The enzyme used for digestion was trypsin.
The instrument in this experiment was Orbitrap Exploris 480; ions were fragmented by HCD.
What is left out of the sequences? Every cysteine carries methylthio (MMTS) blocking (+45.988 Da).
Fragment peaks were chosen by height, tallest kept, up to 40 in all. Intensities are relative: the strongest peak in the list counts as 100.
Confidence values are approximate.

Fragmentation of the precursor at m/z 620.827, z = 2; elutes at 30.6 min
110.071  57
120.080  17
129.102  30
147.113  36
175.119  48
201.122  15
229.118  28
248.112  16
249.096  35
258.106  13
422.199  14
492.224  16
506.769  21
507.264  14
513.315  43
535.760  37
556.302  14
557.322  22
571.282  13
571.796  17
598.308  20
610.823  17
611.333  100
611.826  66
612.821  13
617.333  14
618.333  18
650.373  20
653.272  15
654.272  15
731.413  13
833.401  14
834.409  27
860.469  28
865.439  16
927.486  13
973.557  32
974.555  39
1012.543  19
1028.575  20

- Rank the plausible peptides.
  VEFSQHPAAVR [99%]

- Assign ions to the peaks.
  [(110.071, "imm(H)"), (120.080, "imm(F)"), (175.119, "y1"), (201.122, "a2"), (229.118, "b2"), (506.769, "y9^2"), (513.315, "y5"), (650.373, "y6")]